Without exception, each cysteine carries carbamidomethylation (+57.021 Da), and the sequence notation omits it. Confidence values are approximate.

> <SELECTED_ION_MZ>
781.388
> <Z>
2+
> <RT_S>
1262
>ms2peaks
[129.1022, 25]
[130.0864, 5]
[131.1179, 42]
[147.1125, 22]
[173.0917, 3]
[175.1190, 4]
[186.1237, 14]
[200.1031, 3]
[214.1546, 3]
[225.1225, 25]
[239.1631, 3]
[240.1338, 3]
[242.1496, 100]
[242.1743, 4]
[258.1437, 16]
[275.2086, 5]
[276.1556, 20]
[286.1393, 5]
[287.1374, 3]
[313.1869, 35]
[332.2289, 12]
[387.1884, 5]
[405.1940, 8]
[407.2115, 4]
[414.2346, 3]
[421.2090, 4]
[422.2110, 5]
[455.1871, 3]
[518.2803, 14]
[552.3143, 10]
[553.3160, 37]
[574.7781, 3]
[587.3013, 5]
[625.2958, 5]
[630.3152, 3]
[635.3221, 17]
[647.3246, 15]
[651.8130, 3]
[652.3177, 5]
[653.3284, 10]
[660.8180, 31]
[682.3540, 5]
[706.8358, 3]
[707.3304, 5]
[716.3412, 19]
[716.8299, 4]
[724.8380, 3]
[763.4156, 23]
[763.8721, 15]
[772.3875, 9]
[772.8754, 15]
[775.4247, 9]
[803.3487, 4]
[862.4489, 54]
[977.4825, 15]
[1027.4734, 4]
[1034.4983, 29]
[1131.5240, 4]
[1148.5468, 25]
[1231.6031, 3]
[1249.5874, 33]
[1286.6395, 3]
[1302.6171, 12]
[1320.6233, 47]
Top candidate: LQATNGDSKELEEK (0.99)
PTMs: none
Chemical formula: C64H108N18O27
Matched intensity: 72%
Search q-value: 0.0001
Taxon: Moorella thermoacetica
Precursor neutral mass: 1560.761 Da
Residues whose order the peaks leave open: none
Assignments:
129.1022,y1-H2O
130.0864,y1-NH3
147.1125,y1
173.0917,int(AT)
200.1031,int(QA)
214.1546,a2
225.1225,b2-NH3
242.1496,b2
258.1437,y2-H2O
276.1556,y2
287.1374,int(ATN)
313.1869,b3
387.1884,y3-H2O
405.1940,y3
414.2346,b4
518.2803,y4
574.7781,y10++
625.2958,y11++
647.3246,y5
651.8130,y12-H2O++
652.3177,y12-H2O++ isotope
660.8180,y12++
716.3412,y13-NH3++
724.8380,y13++
772.3875,p-H2O++
772.8754,p-NH3++
775.4247,y6
862.4489,y7
977.4825,y8
1027.4734,b10-NH3
1034.4983,y9
1131.5240,y10-NH3
1148.5468,y10
1249.5874,y11
1286.6395,b12
1302.6171,y12-H2O
1320.6233,y12

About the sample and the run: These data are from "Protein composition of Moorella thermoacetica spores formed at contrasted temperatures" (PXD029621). organism=Moorella thermoacetica ATCC 39073. Sample conditions: strain: ATCC 39073; material: spores; treatment: sporulation at 55 °C; medium: meat liver agar; extract: total spore protein extract. The digest was prepared with trypsin. Tandem mass spectra were obtained on Exactive Plus by means of HCD fragmentation.